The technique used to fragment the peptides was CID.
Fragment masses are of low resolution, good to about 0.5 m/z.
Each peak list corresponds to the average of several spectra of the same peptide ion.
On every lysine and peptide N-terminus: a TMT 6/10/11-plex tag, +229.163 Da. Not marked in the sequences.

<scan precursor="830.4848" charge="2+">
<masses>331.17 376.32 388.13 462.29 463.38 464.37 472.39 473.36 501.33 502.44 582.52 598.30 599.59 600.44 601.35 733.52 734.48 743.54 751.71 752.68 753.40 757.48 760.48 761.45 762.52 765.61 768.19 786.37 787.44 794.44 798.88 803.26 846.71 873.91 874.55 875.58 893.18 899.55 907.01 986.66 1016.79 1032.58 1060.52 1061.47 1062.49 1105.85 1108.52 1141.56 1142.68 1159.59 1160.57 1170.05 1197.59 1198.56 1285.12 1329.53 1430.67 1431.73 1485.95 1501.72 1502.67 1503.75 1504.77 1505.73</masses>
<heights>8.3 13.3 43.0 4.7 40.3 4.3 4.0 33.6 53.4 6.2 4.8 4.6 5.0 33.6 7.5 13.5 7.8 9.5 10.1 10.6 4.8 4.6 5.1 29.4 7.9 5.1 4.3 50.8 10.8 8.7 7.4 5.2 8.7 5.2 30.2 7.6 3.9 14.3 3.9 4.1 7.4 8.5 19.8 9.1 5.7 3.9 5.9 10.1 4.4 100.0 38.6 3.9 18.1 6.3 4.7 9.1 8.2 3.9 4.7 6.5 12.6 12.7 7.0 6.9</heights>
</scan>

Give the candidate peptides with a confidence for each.
TGLPYIWHSK - 0.99

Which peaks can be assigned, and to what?
331.17 is b1; 376.32 is y1; 388.13 is b2; 463.38 is y2; 464.37 is y2 iso1; 473.36 is a3; 501.33 is b3; 502.44 is b3 iso1; 598.30 is b4; 600.44 is y3; 601.35 is y3 iso1; 733.52 is a5; 743.54 is b5-H2O; 761.45 is b5; 762.52 is b5 iso1; 786.37 is y4; 787.44 is y4 iso1; 874.55 is b6; 875.58 is b6 iso1; 899.55 is y5; 1032.58 is a7; 1060.52 is b7; 1061.47 is b7 iso1; 1141.56 is y7-H2O; 1159.59 is y7; 1160.57 is y7 iso1; 1197.59 is b8; 1198.56 is b8 iso1; 1329.53 is y9

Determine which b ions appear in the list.
b1, b2, b3, b4, b5, b6, b7 and b8.

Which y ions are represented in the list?
y1, y2, y3, y4, y5, y7 and y9.